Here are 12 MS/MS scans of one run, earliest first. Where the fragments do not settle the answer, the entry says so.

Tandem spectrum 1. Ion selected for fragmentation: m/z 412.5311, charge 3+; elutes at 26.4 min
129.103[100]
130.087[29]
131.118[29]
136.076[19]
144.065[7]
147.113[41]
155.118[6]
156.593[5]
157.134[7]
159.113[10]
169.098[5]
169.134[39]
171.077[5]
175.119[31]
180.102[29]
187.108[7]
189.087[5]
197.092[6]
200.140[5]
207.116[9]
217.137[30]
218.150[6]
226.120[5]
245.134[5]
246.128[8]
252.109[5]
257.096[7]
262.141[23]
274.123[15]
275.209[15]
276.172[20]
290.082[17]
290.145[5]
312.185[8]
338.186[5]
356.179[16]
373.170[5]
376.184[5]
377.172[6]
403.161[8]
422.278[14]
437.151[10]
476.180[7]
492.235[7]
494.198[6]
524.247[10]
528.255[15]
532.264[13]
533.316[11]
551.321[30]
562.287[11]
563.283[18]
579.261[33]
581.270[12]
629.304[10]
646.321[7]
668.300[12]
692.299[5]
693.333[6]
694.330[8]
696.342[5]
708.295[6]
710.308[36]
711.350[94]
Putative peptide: (ac)-EAHNLTDTHR
Estimated probability: 0.30
Not ruled out: another sequence or form (0.70)
Precursor neutral mass: 1234.571 Da
Assignments: 175.119: y1+, 528.255: y4+, 629.304: y5+, 524.247: y9-NH3++, 207.116: y3++, 144.065: a1+, 494.198: b4+, 156.593: y2++

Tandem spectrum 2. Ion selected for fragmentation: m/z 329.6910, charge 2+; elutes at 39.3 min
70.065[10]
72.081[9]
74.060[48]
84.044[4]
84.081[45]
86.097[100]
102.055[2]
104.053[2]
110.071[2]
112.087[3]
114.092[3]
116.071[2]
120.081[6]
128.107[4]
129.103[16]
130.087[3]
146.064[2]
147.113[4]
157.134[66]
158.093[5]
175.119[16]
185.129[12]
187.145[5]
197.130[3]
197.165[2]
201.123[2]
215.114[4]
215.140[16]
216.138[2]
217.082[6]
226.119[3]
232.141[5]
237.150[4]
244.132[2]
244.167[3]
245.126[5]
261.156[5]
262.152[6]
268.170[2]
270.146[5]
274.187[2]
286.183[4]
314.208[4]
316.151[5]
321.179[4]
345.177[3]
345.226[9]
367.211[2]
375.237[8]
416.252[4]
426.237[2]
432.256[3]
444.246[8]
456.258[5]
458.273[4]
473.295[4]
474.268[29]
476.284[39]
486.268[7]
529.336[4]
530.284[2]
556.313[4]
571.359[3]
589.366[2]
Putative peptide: TVPAGGR selected as M+1
Estimated probability: 0.55
Not ruled out: another sequence or form (0.45)
Precursor neutral mass: 657.367 Da (M+1 peak)
Assignments: 74.060: a1+, 175.119: y1+, 70.065: immonium P, 72.081: immonium V, 158.093: y1-NH3+, 232.141: y2+, 215.114: y2-NH3+, 112.087: immonium R-NH3, 201.123: b2+, 426.237: b5+

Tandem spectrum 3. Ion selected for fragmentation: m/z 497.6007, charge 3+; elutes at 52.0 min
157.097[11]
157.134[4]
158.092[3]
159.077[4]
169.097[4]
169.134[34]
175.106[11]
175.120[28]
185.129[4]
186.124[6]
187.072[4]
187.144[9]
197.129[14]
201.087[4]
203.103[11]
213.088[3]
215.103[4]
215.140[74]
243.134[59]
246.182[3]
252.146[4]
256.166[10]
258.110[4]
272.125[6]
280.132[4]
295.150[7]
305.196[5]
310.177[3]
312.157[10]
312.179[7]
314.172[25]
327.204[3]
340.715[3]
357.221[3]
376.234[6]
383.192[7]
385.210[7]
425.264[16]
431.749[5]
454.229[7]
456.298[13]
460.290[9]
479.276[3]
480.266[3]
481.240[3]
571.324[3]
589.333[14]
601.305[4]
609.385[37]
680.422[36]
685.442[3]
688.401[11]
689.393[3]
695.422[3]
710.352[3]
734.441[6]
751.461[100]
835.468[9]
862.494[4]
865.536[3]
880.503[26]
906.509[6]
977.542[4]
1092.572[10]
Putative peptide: TTPVDAAFVEK(cam)QK
Estimated probability: 0.35
Not ruled out: another sequence or form (0.65)
Precursor neutral mass: 1489.780 Da
Assignments: 589.333: y4+, 688.401: y5+, 203.103: b2+, 175.106: a2+, 1092.572: y9+, 460.290: y3+, 835.468: y6+, 906.509: y7+, 977.542: y8+, 480.266: y8-H2O++, 571.324: y4-H2O+

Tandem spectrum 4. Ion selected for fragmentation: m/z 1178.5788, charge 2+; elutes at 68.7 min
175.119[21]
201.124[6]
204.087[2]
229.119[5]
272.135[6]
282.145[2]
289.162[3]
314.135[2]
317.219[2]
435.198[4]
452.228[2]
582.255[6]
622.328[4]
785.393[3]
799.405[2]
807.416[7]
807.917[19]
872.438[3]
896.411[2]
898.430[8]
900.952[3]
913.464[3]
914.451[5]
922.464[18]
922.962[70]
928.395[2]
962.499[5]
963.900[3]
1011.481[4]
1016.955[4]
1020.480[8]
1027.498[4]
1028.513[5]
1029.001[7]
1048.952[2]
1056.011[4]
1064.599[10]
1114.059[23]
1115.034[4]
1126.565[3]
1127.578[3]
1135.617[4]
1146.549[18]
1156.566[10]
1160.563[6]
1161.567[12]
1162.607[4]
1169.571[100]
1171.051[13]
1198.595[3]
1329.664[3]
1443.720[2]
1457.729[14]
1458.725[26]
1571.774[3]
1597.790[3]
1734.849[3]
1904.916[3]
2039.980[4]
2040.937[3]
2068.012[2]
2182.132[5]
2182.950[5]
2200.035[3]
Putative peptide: EVAPDTERPYAVNQYGLYNR selected as M+1
Estimated probability: 0.95
Not ruled out: nothing close
Explained intensity: 62%; Source protein: Collagen IV NC1 domain-containing protein (692625, A0A8R2M9X2); Precursor neutral mass: 2355.143 Da (M+1 peak); Residues the ladder does not order: E1-V2, P4-D5, T6-E7, P9-A11, G16-L17
Assignments: 1169.571: precursor-NH3++, 922.962: y15++ isotope, 1458.725: y12+ isotope, 175.119: y1+, 807.917: y13++ isotope, 922.464: y15++, 1457.729: y12+, 898.430: b8+, 807.416: y13++, 272.135: y2-NH3+, 201.124: a2+, 229.119: b2+, 1028.513: y17++, 1027.498: y8+, 435.198: y3-NH3+, 622.328: y5+, 913.464: y7+, 1127.578: y9+ isotope, 289.162: y2+, 785.393: y6+, 1126.565: y9+, 314.135: int(PDT), 282.145: b3-H2O+, 452.228: y3+

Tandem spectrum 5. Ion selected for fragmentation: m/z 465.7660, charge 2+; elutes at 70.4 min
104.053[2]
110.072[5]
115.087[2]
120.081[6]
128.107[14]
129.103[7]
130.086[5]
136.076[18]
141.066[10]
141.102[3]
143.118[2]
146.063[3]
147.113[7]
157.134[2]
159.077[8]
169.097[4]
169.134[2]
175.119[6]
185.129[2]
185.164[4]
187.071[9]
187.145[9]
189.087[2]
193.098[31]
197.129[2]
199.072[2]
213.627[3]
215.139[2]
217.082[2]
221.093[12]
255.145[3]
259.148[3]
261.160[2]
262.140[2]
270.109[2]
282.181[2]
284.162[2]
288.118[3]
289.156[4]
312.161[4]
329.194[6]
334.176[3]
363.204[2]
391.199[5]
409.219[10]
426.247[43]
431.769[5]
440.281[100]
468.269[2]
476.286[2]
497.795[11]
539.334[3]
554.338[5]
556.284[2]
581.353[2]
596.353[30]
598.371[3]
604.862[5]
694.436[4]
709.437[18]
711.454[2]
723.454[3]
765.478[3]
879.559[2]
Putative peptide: GYLGIPGPR selected as M+1
Estimated probability: 0.99
Not ruled out: nothing close
Explained intensity: 40%; Source protein: Collagen IV NC1 domain-containing protein (A0A8R2LTC3); Precursor neutral mass: 929.517 Da (M+1 peak); Residues the ladder does not order: G1-Y2, G7-P8
Assignments: 426.247: y4+, 193.098: a2+, 596.353: y6+, 136.076: immonium Y, 709.437: y7+, 221.093: b2+, 409.219: y4-NH3+, 175.119: y1+, 329.194: y3+, 391.199: b4+, 334.176: b3+, 255.145: y2-NH3+, 213.627: y4++, 539.334: y5+, 363.204: a4+

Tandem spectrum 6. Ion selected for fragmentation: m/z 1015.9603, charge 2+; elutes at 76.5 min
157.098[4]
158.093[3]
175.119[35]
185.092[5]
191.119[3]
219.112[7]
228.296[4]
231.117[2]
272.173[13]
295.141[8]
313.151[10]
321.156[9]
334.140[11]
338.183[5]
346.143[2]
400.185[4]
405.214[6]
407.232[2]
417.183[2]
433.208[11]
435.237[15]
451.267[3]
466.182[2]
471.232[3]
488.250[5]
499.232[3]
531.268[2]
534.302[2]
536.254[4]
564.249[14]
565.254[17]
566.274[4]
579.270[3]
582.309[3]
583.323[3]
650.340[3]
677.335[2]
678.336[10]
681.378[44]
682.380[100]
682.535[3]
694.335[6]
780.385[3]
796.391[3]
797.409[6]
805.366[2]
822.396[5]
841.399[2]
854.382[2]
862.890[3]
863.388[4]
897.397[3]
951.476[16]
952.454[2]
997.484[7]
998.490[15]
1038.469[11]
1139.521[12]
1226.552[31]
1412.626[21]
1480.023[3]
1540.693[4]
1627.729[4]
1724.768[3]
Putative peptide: FASPSQWSTSEQC(cam)VYPR selected as M+1
Estimated probability: 0.99
Not ruled out: nothing close
Explained intensity: 38%; Source protein: Odorant binding protein (A0A8R1WJM8); Precursor neutral mass: 2029.906 Da (M+1 peak); Residues the ladder does not order: F1-A2, S10-E11
Assignments: 175.119: y1+, 1226.552: y10+, 1412.626: y11+, 435.237: y3+, 272.173: y2+, 1139.521: y9+, 1038.469: y8+, 313.151: int(PSQ), 295.141: int(PSQ-H2O), 219.112: b2+, 694.335: y5+, 822.396: y6+, 1540.693: y12+, 863.388: y14++ isotope, 1627.729: y13+, 400.185: int(SPSQ), 862.890: y14++, 1724.768: y14+, 897.397: y15-H2O++, 499.232: int(PSQW), 191.119: a2+, 158.093: y1-NH3+, 534.302: y4+, 805.366: y6-NH3+, 854.382: y14-NH3++

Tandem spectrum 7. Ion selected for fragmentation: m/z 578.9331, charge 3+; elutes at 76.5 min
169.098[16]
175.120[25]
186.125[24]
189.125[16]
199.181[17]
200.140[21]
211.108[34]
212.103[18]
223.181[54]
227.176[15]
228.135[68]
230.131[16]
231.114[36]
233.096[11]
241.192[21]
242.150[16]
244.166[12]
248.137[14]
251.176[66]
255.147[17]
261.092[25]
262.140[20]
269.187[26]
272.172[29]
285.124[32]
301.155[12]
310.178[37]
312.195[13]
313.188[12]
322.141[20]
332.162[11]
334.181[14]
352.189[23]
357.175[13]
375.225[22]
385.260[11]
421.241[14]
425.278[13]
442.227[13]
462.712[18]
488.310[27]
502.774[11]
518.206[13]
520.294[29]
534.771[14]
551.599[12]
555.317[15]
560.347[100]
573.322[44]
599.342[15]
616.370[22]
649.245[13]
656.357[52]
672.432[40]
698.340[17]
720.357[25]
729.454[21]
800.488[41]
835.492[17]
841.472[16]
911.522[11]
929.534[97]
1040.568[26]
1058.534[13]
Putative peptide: QFMEMYK(cam)M(ox)GMLPR
Estimated probability: 0.35
Not ruled out: another sequence or form (0.65)
Precursor neutral mass: 1733.777 Da
Assignments: 656.357: y6-CH4SO+, 573.322: y5+, 272.172: y2+, 720.357: y6+, 175.120: y1+, 255.147: y2-NH3+, 841.472: y7-CH4SO+, 248.137: a2+, 534.771: y8++, 518.206: b4-H2O+, 649.245: b5-H2O+, 502.774: y8-CH4SO++, 385.260: y3+

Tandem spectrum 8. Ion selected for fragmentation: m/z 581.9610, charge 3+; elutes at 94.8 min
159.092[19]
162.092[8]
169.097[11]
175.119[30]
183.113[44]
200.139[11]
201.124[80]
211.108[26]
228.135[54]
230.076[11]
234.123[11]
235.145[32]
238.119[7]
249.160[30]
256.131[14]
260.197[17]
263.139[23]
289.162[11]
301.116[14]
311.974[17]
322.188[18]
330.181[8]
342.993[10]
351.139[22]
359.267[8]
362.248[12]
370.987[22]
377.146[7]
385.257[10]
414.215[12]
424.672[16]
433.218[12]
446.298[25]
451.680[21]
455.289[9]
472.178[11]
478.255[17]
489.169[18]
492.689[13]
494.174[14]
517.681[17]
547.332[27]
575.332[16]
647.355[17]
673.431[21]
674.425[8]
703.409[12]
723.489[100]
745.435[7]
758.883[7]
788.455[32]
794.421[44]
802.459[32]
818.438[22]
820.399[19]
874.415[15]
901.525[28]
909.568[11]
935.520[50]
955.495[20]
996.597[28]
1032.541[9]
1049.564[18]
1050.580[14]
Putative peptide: DIDNAFLHN(deam)GITSGLR
Estimated probability: 0.50
Not ruled out: another sequence or form (0.50)
Precursor neutral mass: 1742.861 Da
Assignments: 201.124: a2+, 175.119: y1+, 211.108: b2-H2O+, 818.438: y8+, 955.495: y9+, 478.255: y9++, 1050.580: y10-H2O+, 703.409: y7+

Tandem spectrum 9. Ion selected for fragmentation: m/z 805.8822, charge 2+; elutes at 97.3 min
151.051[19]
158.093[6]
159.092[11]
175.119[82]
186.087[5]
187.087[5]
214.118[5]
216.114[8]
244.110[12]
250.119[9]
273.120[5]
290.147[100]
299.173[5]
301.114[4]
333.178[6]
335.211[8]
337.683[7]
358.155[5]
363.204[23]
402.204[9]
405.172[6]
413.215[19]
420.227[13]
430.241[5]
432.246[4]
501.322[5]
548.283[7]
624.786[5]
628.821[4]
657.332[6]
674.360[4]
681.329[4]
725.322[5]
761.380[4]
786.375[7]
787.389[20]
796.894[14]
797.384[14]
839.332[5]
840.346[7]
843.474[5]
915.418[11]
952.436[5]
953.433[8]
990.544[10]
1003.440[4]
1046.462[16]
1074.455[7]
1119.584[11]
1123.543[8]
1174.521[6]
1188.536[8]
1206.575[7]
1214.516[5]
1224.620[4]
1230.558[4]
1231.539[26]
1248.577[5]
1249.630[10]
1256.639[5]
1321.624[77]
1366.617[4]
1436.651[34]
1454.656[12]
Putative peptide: no reliable match
Precursor neutral mass: 1609.750 Da

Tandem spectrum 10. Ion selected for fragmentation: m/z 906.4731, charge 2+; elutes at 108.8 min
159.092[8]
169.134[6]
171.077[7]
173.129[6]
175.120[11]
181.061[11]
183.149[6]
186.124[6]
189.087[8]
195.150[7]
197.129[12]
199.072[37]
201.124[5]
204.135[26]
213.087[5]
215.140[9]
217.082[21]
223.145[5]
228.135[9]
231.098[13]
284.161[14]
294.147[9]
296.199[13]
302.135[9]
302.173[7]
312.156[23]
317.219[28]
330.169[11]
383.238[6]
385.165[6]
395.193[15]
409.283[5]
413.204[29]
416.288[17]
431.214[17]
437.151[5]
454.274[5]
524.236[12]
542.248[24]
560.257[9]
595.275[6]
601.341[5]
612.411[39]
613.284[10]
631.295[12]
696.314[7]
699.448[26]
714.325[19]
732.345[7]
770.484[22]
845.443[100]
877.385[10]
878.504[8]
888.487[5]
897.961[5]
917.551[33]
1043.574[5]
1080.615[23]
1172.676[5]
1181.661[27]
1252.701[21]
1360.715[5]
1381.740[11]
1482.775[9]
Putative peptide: (ac)-SSLTEATYFASPVVLGK
Estimated probability: 0.85
Not ruled out: another sequence or form (0.15)
Explained intensity: 69%; Source protein: Malate dehydrogenase (A0A8R2AS55); Precursor neutral mass: 1810.932 Da; Residues the ladder does not order: S1-S2, P12-V13, G16-K17
Assignments: 612.411: y6+, 199.072: b2-H2O+, 917.551: y9+, 413.204: b4-H2O+, 317.219: y3+, 1181.661: y11+, 699.448: y7+, 204.135: y2+, 542.248: b5-H2O+, 312.156: b3-H2O+, 1080.615: y10+, 770.484: y8+, 217.082: b2+, 1252.701: y12+, 714.325: b7-H2O+, 416.288: y4+, 431.214: b4+, 284.161: int(SPV), 296.199: int(PVV), 231.098: int(TE), 631.295: b6+, 197.129: int(PV), 330.169: b3+, 1381.740: y13+, 613.284: b6-H2O+, 302.135: int(TEA), 1482.775: y14+, 560.257: b5+, 215.140: int(LT), 189.087: a2+, 732.345: b7+, 302.173: a3+, 169.134: int(PV-CO), 173.129: int(SL-CO), 186.124: y2-H2O+, 201.124: int(SL), 409.283: int(PVVL), 897.961: precursor-NH3++, 213.087: int(TE-H2O)

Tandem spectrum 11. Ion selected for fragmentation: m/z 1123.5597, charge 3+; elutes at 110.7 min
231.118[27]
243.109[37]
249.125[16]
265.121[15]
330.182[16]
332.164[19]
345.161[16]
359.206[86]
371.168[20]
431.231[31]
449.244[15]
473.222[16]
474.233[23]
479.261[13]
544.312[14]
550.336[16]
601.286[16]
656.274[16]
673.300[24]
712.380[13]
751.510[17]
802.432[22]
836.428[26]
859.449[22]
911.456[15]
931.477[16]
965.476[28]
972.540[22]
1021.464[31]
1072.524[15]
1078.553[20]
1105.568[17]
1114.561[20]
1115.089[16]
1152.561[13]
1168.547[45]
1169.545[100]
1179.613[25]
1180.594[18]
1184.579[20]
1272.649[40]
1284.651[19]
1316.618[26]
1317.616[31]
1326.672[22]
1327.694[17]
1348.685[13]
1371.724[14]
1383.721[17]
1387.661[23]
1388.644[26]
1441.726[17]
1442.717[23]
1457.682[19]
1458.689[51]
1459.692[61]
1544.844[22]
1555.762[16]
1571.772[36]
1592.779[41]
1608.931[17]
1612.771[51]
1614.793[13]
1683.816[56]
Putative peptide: MVNQQAQTVDTVETHIEAVGANVEAGVDELAK selected as M+2
Estimated probability: 0.80
Not ruled out: MVNQQ(deam)AQTVDTVETHIEAVGANVEAGVDELAK selected as M+1 (0.05); another sequence or form (0.15)
A deamidated peptide is hard to tell from a heavier isotope of the unmodified one.
Source protein: t-SNARE coiled-coil homology domain-containing protein (733046, A0A8R2QYT7); Precursor neutral mass: 3367.657 Da (M+2 peak)
Assignments for the leading candidate: 1272.649: y13+, 1571.772: y16+, 231.118: b2+, 1387.661: b27-H2O++, 802.432: y8+, 345.161: b3+, 931.477: y9+, 473.222: b4+, 601.286: b5+, 911.456: y18++, 1371.724: y14+

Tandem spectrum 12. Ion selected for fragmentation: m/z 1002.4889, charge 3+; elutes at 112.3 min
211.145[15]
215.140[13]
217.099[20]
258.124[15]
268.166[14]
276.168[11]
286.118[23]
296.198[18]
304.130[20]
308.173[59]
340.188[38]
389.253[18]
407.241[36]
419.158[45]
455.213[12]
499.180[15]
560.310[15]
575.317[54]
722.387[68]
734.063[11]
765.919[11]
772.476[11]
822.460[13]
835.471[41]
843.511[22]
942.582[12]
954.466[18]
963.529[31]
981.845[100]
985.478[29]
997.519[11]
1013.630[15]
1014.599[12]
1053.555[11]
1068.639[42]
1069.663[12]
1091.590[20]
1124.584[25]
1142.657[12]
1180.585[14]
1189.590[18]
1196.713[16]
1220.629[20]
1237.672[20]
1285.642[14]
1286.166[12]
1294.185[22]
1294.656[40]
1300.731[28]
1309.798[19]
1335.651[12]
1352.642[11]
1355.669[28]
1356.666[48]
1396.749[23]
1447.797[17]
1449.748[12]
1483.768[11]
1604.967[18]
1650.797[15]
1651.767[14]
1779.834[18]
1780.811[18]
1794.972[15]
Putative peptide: (ac)-FNDPIEINLKENSNDEQQLFGELTR
Estimated probability: 0.85
Not ruled out: another sequence or form (0.15)
Explained intensity: 44%; Source protein: 30K protein 24 (101735775, H9B457); Precursor neutral mass: 3004.445 Da; Residues the ladder does not order: F1-N2, P4-E6, I7-N8, N12-N14, G21-E22, T24-R25
Assignments: 722.387: y6+, 575.317: y5+, 1356.666: b23-H2O++, 419.158: b3+, 835.471: y7+, 340.188: int(PIE), 963.529: y8+, 985.478: b8+, 1124.584: y19++, 286.118: b2-H2O+, 304.130: b2+, 1220.629: y10+, 1091.590: y9+, 389.253: y3+, 1779.834: y15+, 954.466: y16++, 499.180: b4-NH3+, 211.145: int(PI), 1650.797: y14+, 1285.642: y22-NH3++, 1180.585: y20-NH3++, 215.140: int(LT), 1335.651: y11+, 455.213: int(DPIE), 276.168: y2+

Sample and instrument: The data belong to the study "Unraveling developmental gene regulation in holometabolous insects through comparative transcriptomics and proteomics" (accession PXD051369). Sampled organism(s): Bombyx mori. Conditions of this sample: material: whole animal; time: pupa, day 3 post-pupation; stage: pupa. Proteins were digested with trypsin. Acquired on Orbitrap Exploris 480 with HCD.